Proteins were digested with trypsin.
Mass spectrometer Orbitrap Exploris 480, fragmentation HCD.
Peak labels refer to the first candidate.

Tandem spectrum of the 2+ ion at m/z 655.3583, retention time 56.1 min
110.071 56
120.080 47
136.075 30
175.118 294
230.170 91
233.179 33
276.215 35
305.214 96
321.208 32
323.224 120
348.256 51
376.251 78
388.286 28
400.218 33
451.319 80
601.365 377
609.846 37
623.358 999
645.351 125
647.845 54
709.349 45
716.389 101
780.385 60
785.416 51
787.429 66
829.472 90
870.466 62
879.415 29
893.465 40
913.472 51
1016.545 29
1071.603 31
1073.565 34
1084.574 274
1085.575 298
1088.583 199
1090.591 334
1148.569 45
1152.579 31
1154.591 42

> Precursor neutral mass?
Evaluating 2 × (m/z − 1.00728) gives 1308.702 Da.

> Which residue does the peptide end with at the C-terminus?
R, arginine.

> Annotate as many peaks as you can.
- y1 +R, 175.12
- y5, 601.37
- y6 +D, 716.39
- y7 +A, 787.43
- b1 +[TMTpro]-A, 376.25
- b4 +M[Oxidation]AD, 709.35
- b5 +A, 780.39
- b6 +L, 893.47
- y3-NH3, 400.22
- y8-CH4SO, 870.47
- b4-CH4SO, 645.35
- b6-CH4SO, 829.47
- b8-CH4SO, 1071.60
- a1, 348.26
- parent-CH4SO++, 623.36
- tag ion, 305.21

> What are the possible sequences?
[TMTpro]-AM[Oxidation]ADALLER
Assignment confidence: 0.99

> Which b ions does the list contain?
b1, b4, b5 and b6.

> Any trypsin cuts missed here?
No missed sites.

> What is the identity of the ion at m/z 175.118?
m/z 175.118 is due to y1, that is, the last residue (R), charge 1+.